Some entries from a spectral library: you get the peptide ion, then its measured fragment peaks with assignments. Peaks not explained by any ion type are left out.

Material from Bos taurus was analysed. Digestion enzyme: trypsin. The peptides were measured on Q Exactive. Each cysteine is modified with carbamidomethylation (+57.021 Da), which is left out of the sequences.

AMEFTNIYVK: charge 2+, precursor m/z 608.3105
BEGIN PEAKS
- 102.056 69 (E immonium)
- 104.054 94 (M immonium)
- 120.082 308 (F immonium)
- 129.103 249 (y1-H2O)
- 130.087 122 (y1-NH3)
- 136.076 146 (Y immonium)
- 147.114 207 (y1)
- 175.091 999 (a2)
- 203.086 500 (b2)
- 216.099 55 (internal TN)
- 231.114 86 (internal FT-H2O)
- 233.097 88 (internal ME-CO)
- 246.182 145 (y2)
- 249.124 115 (internal FT)
- 261.092 114 (internal ME)
- 329.183 67 (internal TNI)
- 332.129 135 (b3)
- 363.167 48 (internal FTN)
- 409.246 279 (y3)
- 476.252 45 (internal FTNI)
- 522.331 85 (y4)
- 636.374 112 (y5)
- 737.422 312 (y6)
- 884.491 476 (y7)
- 995.523 105 (y8-H2O)
- 1013.534 709 (y8)
END PEAKS
Probability: 99%

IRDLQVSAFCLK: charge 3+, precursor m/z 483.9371
BEGIN PEAKS
- 101.072 153 (Q immonium)
- 120.082 546 (F immonium)
- 129.103 490 (y1-H2O)
- 130.087 212 (y1-NH3)
- 133.044 114 (C(cam) immonium)
- 147.114 281 (y1)
- 260.198 182 (y2)
- 313.686 123 (b5^2+)
- 379.145 124 (internal AFC)
- 385.222 176 (b3)
- 420.229 181 (y3)
- 498.305 356 (b4)
- 567.298 441 (y4)
- 598.370 129 (a5)
- 626.364 999 (b5)
- 638.336 338 (y5)
- 697.437 111 (a6)
- 725.368 768 (y6)
- 725.433 102 (b6)
- 824.437 157 (y7)
END PEAKS
Probability: 99%

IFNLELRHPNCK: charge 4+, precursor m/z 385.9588
BEGIN PEAKS
- 102.056 42 (E immonium)
- 110.072 55 (H immonium)
- 120.082 999 (F immonium)
- 129.103 113 (y1-H2O)
- 147.113 65 (y1)
- 233.166 92 (a2)
- 259.624 61 (y4^2+)
- 307.145 101 (y2)
- 421.188 60 (y3)
- 462.747 47 (y7^2+)
- 501.215 31 (y4-NH3)
- 518.242 132 (y4)
- 527.269 66 (y8^2+)
- 583.812 91 (y9^2+)
- 632.319 33 (y10-NH3^2+)
- 640.833 80 (y10^2+)
END PEAKS
Probability: 99%

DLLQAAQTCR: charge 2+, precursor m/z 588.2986
BEGIN PEAKS
- 175.120 228 (y1)
- 201.124 835 (a2)
- 229.119 867 (b2)
- 342.204 162 (b3)
- 436.199 135 (y3)
- 564.258 209 (y4)
- 635.295 555 (y5)
- 706.333 999 (y6)
- 817.365 214 (y7-NH3)
- 834.392 837 (y7)
- 947.475 177 (y8)
END PEAKS
Probability: 99%